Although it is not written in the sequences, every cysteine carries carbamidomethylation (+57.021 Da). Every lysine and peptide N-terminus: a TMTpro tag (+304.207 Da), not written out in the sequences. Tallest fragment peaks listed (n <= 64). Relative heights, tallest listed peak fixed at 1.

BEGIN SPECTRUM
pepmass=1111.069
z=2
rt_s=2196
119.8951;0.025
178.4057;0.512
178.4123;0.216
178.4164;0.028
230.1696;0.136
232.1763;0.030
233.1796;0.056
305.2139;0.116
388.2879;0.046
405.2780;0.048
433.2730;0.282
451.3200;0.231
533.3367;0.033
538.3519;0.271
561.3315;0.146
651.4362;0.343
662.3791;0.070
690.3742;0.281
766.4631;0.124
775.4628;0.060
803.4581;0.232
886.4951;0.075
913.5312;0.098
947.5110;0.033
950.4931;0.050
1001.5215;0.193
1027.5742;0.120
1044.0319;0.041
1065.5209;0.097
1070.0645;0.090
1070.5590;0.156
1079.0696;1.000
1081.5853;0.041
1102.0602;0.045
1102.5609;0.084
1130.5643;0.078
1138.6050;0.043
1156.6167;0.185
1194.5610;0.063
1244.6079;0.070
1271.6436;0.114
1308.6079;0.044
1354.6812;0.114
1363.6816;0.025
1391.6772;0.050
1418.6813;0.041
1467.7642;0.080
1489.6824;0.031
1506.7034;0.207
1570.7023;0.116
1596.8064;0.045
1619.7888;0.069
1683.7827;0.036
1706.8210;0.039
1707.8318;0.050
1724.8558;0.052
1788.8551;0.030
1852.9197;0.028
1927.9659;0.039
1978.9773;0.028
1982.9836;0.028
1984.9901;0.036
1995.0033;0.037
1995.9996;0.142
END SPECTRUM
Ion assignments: [(305.21, "whole tag"), (405.28, "a1"), (433.27, "b1"), (451.32, "y1"), (533.34, "a2"), (538.35, "y2"), (561.33, "b2"), (651.44, "y3"), (662.38, "a3"), (690.37, "b3"), (766.46, "y4"), (775.46, "a4"), (803.46, "b4"), (886.50, "b5-CH4SO"), (913.53, "y5"), (950.49, "b5"), (1001.52, "b6-CH4SO"), (1027.57, "y6"), (1065.52, "b6"), (1079.07, "parent-CH4SO++"), (1102.06, "parent-H2O++"), (1102.56, "parent-NH3++"), (1130.56, "b7-CH4SO"), (1138.61, "y7-H2O"), (1156.62, "y7"), (1194.56, "b7"), (1244.61, "b8-CH4SO"), (1271.64, "y8"), (1308.61, "b8"), (1354.68, "y9-CH4SO"), (1391.68, "b9-CH4SO"), (1418.68, "y9"), (1467.76, "y10-CH4SO"), (1506.70, "b10-CH4SO"), (1570.70, "b10"), (1596.81, "y11-CH4SO"), (1619.79, "b11-CH4SO"), (1683.78, "b11"), (1706.82, "b12-CH4SO"), (1707.83, "b12-CH4SO iso1"), (1724.86, "y12-CH4SO"), (1788.86, "y12")]
Leading candidate: QQELM(+15.99)DENFDLSK
Estimated probability: 99%
Formula: C83[13C]14H155N19[15N]4O33S
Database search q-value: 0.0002
Taxon: Homo sapiens
Precursor neutral mass: 2220.123 Da

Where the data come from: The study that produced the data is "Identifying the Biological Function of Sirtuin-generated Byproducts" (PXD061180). Derived from Homo sapiens. The sample: strain: HCT116; material: cell lysate; extract: soluble fraction after 48-58 °C heat gradient; multiplexed treatments: water control, O-acetyl-ADP-ribose, ADP-ribose, nicotinamide, NAD, AMP (1 mM each). Proteolysis was carried out with trypsin. The peptide ions were fragmented by HCD; the mass spectrometer was Orbitrap Fusion Lumos.